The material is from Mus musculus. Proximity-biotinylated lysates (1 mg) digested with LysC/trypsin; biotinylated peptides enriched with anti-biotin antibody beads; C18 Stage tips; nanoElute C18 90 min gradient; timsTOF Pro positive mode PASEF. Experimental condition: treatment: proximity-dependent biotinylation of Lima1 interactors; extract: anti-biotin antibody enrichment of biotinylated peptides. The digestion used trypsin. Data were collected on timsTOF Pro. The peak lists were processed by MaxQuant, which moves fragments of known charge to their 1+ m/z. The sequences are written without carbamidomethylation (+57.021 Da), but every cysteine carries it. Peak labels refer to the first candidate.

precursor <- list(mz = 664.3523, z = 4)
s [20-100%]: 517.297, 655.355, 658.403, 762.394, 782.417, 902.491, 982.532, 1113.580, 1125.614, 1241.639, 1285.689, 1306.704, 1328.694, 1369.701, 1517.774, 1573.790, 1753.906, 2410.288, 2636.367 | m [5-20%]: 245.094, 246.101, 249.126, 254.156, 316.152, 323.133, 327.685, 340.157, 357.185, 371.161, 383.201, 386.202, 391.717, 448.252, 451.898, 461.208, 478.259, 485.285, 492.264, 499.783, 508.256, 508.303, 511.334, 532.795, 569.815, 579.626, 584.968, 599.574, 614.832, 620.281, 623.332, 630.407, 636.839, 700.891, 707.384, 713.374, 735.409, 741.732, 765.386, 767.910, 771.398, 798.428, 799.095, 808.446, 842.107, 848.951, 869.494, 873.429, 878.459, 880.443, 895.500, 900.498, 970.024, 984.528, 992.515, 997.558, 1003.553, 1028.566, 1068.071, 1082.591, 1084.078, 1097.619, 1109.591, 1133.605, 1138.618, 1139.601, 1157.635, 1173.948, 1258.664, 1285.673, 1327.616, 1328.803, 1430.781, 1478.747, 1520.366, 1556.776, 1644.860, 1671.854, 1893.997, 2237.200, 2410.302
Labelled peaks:
517.297	y4
327.685	y5^2+
782.417	y6
391.717	y6^2+
895.500	y7
448.252	y7^2+
982.532	y8
1138.618	y10
569.815	y10^2+
1285.689	y11
707.384	y12^2+
771.398	y13^2+
584.968	y15^3+
2410.302	y21
245.094	b2
902.491	b8
1113.580	b10
1241.639	b11
1369.701	b12
1573.790	b14
880.443	b16^2+
713.374	b19^3+
386.202	y3-H2O
765.386	y6-NH3
383.201	y6-NH3^2+
878.459	y7-NH3
532.795	y9-NH3^2+
762.394	y13-H2O^2+
1556.776	b14-NH3
992.515	b18-NH3^2+
658.403	int. PPRPPL
Best match: PM[+15.9949]PPRPPLPNQQFGVSLQHLQEK (prob. 0.90); or P[+15.9949]MPPRPPLPNQQFGVSLQHLQEK (prob. 0.05)
Same sequence; the site is what is uncertain.
Modified residues: oxidation on M2 | Formula: C119H188N34O33S | Explained intensity: 41% | Backbone bonds with an ion: 12 of 22 | Order not fixed by the main ion series: P1-M2, P3-L8, P9-N10, L20-K23